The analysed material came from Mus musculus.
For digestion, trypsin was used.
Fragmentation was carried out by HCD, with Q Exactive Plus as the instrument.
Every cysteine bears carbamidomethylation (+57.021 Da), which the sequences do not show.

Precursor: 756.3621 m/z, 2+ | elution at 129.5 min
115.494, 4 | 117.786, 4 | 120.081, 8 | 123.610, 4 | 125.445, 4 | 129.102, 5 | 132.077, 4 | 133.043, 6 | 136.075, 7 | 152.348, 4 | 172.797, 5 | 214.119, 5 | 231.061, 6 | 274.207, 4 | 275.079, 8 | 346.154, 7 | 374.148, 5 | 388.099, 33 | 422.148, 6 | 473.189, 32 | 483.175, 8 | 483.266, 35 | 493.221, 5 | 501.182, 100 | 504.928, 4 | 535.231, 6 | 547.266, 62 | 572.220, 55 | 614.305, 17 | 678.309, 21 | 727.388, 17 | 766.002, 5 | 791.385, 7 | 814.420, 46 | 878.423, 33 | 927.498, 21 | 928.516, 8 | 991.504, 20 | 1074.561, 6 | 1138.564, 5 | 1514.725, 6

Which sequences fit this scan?
VGGCFLSLMPQM(+15.99)R
Confidence: almost certain, 99%

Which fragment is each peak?
547.27 -> y4, 814.42 -> y7-CH4SO, 483.27 -> y4-CH4SO, 878.42 -> y7, 678.31 -> y5, 991.50 -> y8, 614.31 -> y5-CH4SO, 727.39 -> y6-CH4SO, 120.08 -> imm(F), 275.08 -> int GGC, 791.39 -> y6, 346.15 -> a4, 133.04 -> imm(C(cam)), 422.15 -> int GGCF, 1138.56 -> y9, 374.15 -> b4, 129.10 -> a2, 214.12 -> b3

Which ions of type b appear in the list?
b3 and b4.